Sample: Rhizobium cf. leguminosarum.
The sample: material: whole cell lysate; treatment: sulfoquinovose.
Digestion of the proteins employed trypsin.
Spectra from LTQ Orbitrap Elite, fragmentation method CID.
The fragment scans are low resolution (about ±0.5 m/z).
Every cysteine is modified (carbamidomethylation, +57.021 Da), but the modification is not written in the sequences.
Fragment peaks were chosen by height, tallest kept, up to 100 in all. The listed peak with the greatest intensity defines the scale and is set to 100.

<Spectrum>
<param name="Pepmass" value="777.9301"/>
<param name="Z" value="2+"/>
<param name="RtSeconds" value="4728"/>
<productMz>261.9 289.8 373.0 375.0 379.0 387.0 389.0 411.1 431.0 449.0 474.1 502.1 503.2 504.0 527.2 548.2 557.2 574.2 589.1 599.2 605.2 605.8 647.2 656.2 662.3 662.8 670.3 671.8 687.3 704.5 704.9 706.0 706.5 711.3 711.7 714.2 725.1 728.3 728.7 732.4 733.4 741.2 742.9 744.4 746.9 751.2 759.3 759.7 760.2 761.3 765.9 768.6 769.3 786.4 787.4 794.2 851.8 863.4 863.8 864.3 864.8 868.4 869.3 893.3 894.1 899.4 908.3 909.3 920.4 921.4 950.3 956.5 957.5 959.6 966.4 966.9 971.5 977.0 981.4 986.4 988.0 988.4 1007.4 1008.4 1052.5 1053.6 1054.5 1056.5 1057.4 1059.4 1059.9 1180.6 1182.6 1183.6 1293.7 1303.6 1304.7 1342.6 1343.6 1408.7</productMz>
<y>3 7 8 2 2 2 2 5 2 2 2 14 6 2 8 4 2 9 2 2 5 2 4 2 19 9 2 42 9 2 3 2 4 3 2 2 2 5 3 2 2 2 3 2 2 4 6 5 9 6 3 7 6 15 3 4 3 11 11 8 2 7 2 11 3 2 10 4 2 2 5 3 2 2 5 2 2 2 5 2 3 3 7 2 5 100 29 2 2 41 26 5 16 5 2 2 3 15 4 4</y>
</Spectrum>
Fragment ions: y2 261.9; y3 375.0; y4 503.2; y5 574.2; y6 687.3; y7 786.4; y8 899.4; y9 956.5; y10 1053.6; y10²⁺ 527.2; y11 1182.6; y12 1342.6; y12²⁺ 671.8; y13²⁺ 728.3; b3 373.0; b4 502.1; b5 599.2; b6 656.2; b8 868.4; b9 981.4; b10 1052.5; b11 1180.6; b12 1293.7; b13 1408.7; y6-NH3 670.3; y12-H2O²⁺ 662.8; b7-H2O 751.2; y4+i 504.0; y7+i 787.4; b8+i 869.3; y9+i 957.5; y10+i 1054.5; y11+i 1183.6; y12+i 1343.6
Call: VICEPGIVLAQLDK
Match confidence: weak
Other possibilities: VICEPGIVIAQLDK, weak